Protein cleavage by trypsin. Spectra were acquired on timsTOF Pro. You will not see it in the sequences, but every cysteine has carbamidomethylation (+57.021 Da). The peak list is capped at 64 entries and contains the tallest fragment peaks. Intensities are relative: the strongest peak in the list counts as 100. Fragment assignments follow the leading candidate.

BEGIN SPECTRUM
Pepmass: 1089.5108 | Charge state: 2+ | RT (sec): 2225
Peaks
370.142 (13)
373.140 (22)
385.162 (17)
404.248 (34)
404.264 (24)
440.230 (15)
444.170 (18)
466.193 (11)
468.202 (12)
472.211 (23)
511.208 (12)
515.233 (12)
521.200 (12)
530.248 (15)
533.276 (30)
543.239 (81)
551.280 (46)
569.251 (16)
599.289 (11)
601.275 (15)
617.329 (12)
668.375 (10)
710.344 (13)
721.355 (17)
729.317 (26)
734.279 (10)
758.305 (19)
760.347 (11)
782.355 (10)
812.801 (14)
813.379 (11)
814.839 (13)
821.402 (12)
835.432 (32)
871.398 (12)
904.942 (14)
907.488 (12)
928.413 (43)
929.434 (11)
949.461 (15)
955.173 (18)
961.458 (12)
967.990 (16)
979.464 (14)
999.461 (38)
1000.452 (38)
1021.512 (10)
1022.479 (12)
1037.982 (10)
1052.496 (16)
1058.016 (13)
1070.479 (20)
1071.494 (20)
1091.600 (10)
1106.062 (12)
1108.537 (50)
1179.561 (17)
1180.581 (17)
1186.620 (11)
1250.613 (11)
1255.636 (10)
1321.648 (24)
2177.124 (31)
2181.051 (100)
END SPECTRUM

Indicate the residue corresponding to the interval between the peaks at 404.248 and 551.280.
A gap of 147.032 fits methionine (M) with oxidation, residue mass 147.035.

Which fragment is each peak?
404.248 is y4; 551.280 is y5; 835.432 is y9; 1021.512 is y11; 1108.537 is y12; 1179.561 is y13; 1250.613 is y14; 1321.648 is y15; 373.140 is b3; 472.211 is b4; 543.239 is b5; 729.317 is b6; 928.413 is b8; 999.461 is b9; 1070.479 is b10; 533.276 is y5-18; 1052.496 is b10-18

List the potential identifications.
1) DEQVAWQAAASDAGGAVM[Oxidation]SGIK (0.99)

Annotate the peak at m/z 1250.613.
m/z 1250.613 is due to y14, that is, the last 14 residues (AASDAGGAVMSGIK), charge 1+.

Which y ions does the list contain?
y4, y5, y9, y11, y12, y13, y14 and y15.

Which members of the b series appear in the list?
b3, b4, b5, b6, b8, b9 and b10.